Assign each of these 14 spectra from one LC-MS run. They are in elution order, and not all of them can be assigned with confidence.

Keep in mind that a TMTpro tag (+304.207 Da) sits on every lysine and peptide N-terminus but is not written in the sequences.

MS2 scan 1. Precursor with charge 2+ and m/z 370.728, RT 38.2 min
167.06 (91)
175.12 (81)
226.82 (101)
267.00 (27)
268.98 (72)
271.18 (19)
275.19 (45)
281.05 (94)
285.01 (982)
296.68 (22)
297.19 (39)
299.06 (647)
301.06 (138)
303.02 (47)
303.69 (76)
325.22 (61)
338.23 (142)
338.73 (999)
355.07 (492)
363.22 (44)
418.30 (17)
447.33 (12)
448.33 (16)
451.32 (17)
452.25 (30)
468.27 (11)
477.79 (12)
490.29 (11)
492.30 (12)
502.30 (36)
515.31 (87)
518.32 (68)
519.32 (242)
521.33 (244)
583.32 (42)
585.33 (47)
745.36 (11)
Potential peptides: unknown
Observed mass: 739.441 Da

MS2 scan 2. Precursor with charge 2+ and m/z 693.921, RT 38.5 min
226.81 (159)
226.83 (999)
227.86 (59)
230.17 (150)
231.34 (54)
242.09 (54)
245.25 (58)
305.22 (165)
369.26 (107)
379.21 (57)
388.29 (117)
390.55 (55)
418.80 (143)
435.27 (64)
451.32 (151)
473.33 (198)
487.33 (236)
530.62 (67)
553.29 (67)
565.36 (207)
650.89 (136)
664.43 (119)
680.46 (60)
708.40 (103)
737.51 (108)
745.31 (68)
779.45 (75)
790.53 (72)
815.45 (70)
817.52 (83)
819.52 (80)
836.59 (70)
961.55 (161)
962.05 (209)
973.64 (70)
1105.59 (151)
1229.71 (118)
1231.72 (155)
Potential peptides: unassigned
Observed mass: 1385.827 Da

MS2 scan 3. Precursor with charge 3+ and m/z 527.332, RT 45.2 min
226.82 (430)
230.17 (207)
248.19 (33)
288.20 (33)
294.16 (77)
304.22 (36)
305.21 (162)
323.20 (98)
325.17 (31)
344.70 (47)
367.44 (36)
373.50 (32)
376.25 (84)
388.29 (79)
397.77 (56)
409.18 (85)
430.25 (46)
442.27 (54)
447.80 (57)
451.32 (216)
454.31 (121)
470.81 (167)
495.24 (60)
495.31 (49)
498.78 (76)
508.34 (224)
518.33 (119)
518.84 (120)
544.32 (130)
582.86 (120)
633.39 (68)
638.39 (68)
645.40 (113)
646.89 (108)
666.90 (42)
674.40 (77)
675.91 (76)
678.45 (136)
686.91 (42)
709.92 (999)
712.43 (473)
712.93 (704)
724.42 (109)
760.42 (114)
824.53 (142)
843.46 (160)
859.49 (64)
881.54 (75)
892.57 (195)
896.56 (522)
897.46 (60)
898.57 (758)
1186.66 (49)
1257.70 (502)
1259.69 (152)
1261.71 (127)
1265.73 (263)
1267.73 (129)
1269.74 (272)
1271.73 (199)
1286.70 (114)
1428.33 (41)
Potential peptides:
* KGIEQQLR (prob. 70%)
Observed mass: 1578.974 Da
Interpreted peaks: 288.20 y2+ +LR, 544.32 y4+ +QQ, 843.46 y7+ +GIE, 397.77 b2++ +KG, 454.31 b3++ +I, 518.84 b4++ +E, 582.86 b5++ +Q, 646.89 b6++ +Q, 638.39 b6-NH3++, 305.21 tag ion

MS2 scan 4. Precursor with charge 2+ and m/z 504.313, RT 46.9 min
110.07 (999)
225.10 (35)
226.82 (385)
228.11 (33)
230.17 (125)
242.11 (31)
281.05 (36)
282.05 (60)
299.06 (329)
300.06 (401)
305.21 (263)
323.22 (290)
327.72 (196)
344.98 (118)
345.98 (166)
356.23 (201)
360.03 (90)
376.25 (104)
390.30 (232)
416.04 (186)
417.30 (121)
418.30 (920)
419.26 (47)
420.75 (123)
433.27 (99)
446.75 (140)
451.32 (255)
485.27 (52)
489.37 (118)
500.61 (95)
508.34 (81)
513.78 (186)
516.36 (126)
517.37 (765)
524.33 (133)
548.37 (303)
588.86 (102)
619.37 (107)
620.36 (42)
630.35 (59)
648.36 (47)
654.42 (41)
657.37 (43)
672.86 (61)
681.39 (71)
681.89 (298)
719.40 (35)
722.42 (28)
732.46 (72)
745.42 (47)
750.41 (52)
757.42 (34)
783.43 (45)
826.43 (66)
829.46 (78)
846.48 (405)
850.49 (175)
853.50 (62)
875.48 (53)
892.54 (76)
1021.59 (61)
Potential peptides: no peptide assigned
Observed mass: 1006.611 Da

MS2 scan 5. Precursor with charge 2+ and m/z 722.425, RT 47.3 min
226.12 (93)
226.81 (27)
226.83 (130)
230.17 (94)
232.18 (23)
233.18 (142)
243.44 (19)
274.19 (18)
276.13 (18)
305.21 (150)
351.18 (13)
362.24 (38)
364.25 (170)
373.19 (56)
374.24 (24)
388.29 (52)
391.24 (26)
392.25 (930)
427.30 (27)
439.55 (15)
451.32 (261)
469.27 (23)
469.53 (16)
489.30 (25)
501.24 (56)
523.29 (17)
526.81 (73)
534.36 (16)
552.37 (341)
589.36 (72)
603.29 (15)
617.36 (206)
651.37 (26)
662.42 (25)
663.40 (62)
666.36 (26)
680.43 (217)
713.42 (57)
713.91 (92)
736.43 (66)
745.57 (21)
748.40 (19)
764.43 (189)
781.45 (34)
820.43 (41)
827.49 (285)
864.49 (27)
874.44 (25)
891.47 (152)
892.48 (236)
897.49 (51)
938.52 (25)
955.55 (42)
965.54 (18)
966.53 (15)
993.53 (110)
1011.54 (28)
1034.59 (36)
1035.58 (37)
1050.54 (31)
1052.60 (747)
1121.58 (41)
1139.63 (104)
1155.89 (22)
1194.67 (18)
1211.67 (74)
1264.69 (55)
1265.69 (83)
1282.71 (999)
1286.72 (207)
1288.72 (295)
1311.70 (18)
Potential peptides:
* SPQFQTK (prob. 95%)
Monoisotopic mass: 1442.8379 Da
Bonds covered: 6 of 6
Source protein: Adenylate cyclase (cyaA, Q6MNW4)
Position in protein: 242-248
Observed mass: 1442.835 Da
Interpreted peaks: 451.32 y1+ +K, 552.37 y2+ +T, 680.43 y3+ +Q, 827.49 y4+ +F, 955.55 y5+ +Q, 1052.60 y6+ +P, 526.81 y6++, 392.25 b1+ +S, 489.30 b2+ +P, 617.36 b3+ +Q, 764.43 b4+ +F, 892.48 b5+ +Q, 993.53 b6+ +T, 534.36 y2-H2O+, 662.42 y3-H2O+, 663.40 y3-NH3+, 469.27 y5-H2O++, 1034.59 y6-H2O+, 1035.58 y6-NH3+, 364.25 a1+, 589.36 a3+, 736.43 a4+, 864.49 a5+, 965.54 a6+, 713.42 precursor-H2O++, 713.91 precursor-NH3++, 226.12 internal PQ, 276.13 internal QF, 373.19 internal PQF, 501.24 internal PQFQ, 305.21 tag ion

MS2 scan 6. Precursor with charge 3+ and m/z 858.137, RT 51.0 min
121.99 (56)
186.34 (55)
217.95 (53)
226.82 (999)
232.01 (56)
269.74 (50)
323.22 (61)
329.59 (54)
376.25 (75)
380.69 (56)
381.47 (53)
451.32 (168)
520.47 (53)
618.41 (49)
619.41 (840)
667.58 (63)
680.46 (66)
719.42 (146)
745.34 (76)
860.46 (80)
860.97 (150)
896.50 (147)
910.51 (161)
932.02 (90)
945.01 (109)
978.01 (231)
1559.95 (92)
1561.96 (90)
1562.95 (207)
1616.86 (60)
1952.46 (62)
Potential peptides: none found
Observed mass: 2571.389 Da

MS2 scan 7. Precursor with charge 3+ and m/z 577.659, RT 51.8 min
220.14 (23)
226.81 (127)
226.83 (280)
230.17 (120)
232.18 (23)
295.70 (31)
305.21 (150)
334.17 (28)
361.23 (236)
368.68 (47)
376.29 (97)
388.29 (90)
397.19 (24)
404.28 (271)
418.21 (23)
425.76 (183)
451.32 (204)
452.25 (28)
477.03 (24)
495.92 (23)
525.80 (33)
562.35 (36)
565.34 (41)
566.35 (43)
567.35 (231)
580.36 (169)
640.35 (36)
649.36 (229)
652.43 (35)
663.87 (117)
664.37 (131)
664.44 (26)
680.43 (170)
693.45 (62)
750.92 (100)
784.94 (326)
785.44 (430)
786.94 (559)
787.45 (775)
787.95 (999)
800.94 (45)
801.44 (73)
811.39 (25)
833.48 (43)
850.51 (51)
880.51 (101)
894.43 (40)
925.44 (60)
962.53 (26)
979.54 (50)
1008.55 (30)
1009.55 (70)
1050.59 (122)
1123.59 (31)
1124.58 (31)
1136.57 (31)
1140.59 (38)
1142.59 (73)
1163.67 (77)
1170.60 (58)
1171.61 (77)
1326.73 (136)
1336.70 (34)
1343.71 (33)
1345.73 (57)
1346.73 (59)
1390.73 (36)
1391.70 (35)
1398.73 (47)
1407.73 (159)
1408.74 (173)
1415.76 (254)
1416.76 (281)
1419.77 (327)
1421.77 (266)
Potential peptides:
* M[+15.9949]NTSGNLIEK (prob. 90%)
Monoisotopic mass: 1729.9530 Da
Bonds covered: 6 of 9
Source protein: cytochrome-c oxidase (fixN, Q6MK05)
Position in protein: 1-10
Observed mass: 1729.955 Da
Interpreted peaks: 451.32 y1+ +K, 580.36 y2+ +E, 693.45 y3+ +I, 452.25 b1+ +M[+15.9949], 811.39 b5+, 925.44 b6+ +N, 562.35 y2-H2O+, 305.21 tag ion
Likely also present: VYLAEEGGRK, charge 3, m/z 577.34; its peaks: 567.35 b2+, 664.44 y3+, 680.43 b3+, 850.51 y5+, 880.51 b5+, 979.54 y6+, 1009.55 b6+, 1050.59 y7+, 1123.59 b8+, 1163.67 y8+, 1326.73 y9+

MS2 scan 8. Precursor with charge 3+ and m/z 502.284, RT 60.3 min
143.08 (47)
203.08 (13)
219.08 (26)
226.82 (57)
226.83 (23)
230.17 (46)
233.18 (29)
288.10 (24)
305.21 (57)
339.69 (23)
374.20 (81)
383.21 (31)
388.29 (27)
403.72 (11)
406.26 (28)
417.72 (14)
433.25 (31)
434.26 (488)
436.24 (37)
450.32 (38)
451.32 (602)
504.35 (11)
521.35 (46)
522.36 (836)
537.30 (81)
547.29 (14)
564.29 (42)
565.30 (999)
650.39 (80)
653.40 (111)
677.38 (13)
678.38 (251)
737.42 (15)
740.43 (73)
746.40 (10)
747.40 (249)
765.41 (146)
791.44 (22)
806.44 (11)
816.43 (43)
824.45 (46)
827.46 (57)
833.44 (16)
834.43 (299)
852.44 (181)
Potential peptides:
* EMISSMAK (prob. 99%)
Monoisotopic mass: 1503.8286 Da
Bonds covered: 7 of 7
Source protein: Alanine dehydrogenase (alaDH, Q6MKC3)
Position in protein: 253-260
Observed mass: 1503.830 Da
Interpreted peaks: 451.32 y1+ +K, 522.36 y2+ +A, 653.40 y3+ +M, 740.43 y4+ +S, 827.46 y5+ +S, 434.26 b1+ +E, 565.30 b2+ +M, 678.38 b3+ +I, 765.41 b4+ +S, 852.44 b5+ +S, 504.35 y2-H2O+, 547.29 b2-H2O+, 747.40 b4-H2O+, 834.43 b5-H2O+, 406.26 a1+, 537.30 a2+, 650.39 a3+, 737.42 a4+, 824.45 a5+, 203.08 internal MA, 219.08 internal SM, 305.21 tag ion

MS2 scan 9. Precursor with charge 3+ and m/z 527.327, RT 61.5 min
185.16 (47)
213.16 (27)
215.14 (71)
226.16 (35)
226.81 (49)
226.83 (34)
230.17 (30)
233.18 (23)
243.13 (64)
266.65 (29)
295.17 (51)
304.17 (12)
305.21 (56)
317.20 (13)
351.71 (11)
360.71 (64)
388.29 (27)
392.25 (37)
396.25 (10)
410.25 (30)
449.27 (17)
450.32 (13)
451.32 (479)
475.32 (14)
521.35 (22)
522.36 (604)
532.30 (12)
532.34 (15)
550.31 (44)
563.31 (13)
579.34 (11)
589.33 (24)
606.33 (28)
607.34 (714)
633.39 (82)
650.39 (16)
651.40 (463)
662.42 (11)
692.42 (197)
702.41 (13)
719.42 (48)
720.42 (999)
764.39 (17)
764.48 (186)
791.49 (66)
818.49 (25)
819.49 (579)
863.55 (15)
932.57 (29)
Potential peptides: no confident match
Observed mass: 1578.959 Da

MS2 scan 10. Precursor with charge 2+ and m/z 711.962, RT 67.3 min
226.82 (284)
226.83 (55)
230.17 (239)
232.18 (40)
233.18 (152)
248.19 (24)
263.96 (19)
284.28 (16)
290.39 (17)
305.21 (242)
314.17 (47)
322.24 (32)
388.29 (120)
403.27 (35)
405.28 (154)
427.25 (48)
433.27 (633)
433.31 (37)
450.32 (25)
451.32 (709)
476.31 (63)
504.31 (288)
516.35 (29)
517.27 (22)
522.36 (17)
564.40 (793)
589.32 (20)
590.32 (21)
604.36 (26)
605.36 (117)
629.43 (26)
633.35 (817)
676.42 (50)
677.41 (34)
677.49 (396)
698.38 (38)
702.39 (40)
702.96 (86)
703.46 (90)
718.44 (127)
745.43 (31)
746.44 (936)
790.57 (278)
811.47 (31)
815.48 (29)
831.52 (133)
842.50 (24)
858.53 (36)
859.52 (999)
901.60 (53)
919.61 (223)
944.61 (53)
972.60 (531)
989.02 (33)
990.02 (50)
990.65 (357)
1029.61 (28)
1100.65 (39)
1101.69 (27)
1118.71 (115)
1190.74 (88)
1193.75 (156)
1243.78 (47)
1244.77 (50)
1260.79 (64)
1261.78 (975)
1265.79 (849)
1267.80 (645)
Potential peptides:
* QAELILK (prob. 99%)
Monoisotopic mass: 1421.9103 Da
Bonds covered: 6 of 6
Source protein: Putative hydrolase (Bd0407, Q6MQQ3)
Position in protein: 428-434
Observed mass: 1421.909 Da
Interpreted peaks: 451.32 y1+ +K, 564.40 y2+ +L, 677.49 y3+ +I, 790.57 y4+ +L, 919.61 y5+ +E, 990.65 y6+ +A, 433.27 b1+ +Q, 504.31 b2+ +A, 633.35 b3+ +E, 746.44 b4+ +L, 859.52 b5+ +I, 972.60 b6+ +L, 433.31 y1-H2O+, 901.60 y5-H2O+, 842.50 b5-NH3+, 405.28 a1+, 476.31 a2+, 605.36 a3+, 718.44 a4+, 831.52 a5+, 944.61 a6+, 702.96 precursor-H2O++, 314.17 internal AEL, 427.25 internal AELI, 305.21 tag ion, 703.46 precursor-H2O++ iso1

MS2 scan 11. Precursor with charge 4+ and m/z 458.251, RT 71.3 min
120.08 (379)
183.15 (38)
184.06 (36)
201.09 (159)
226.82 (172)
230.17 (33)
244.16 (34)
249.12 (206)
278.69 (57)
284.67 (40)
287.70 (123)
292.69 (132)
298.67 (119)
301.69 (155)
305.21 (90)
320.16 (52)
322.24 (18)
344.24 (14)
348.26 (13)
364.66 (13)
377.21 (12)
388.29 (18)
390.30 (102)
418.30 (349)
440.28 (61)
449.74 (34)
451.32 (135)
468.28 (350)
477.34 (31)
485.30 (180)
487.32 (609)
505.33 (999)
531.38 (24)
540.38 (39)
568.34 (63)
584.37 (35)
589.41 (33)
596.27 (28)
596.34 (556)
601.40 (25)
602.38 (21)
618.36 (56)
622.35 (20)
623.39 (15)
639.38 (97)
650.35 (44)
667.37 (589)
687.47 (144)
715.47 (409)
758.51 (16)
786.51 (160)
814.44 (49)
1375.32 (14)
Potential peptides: no reliable match
Observed mass: 1828.975 Da

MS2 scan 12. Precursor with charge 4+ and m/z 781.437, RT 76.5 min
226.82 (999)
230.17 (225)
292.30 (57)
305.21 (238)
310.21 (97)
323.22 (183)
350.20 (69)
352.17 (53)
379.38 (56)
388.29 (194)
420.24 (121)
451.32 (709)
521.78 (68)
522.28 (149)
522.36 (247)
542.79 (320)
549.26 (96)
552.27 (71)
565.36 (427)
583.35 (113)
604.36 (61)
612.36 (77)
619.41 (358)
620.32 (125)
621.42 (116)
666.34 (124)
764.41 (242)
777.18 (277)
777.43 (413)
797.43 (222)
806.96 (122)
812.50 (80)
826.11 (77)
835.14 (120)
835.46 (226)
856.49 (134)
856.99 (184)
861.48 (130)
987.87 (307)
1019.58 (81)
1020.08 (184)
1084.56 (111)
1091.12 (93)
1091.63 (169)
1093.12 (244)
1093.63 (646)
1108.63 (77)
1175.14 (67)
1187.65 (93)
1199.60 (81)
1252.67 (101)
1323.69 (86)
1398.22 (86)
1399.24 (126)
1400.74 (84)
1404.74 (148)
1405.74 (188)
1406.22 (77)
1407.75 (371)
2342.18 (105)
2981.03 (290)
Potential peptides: not identified
Observed mass: 3121.719 Da

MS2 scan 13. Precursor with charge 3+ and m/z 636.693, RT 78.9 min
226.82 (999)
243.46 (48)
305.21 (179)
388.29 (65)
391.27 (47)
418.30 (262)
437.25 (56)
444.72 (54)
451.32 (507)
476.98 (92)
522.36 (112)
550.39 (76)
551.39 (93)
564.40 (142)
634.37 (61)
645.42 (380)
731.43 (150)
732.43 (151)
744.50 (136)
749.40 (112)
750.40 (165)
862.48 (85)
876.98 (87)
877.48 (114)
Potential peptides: unidentified
Observed mass: 1907.057 Da

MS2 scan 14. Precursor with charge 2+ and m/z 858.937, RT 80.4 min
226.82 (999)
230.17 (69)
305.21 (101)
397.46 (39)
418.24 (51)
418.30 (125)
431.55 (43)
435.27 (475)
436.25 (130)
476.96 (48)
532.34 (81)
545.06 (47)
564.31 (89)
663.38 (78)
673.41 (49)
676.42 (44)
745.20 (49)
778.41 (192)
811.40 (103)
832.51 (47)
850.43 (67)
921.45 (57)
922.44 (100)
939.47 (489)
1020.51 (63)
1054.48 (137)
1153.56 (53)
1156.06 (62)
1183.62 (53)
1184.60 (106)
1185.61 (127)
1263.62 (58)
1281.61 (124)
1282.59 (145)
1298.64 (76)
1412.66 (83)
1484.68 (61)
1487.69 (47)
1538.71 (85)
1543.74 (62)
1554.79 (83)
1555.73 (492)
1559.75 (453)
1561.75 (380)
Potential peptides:
* MQVDQGGFDFLR (prob. 99%)
Monoisotopic mass: 1715.8626 Da
Bonds covered: 7 of 11
Observed mass: 1715.859 Da
Interpreted peaks: 435.27 y3+ +FLR, 811.40 y7+, 939.47 y8+ +Q, 1054.48 y9+ +D, 1153.56 y10+ +V, 1281.61 y11+ +Q, 436.25 b1+ +M, 564.31 b2+ +Q, 663.38 b3+ +V, 778.41 b4+ +D, 1020.51 b7+ +QGG, 1282.59 b9+ +FD, 418.24 y3-NH3+, 921.45 y8-H2O+, 922.44 y8-NH3+, 1263.62 y11-H2O+, 1412.66 b10-NH3+, 850.43 precursor-NH3++, 305.21 tag ion

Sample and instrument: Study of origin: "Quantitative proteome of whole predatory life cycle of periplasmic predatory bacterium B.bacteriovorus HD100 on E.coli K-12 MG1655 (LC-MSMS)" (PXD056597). Source organism: Bdellovibrio bacteriovorus HD100. Recorded for this sample: strain: HD100 and K-12 MG1655; material: cell pellet; genotype: wild type; medium: Ca/HEPES buffer. Digestion of the proteins employed trypsin. These spectra were measured on Orbitrap Fusion Lumos.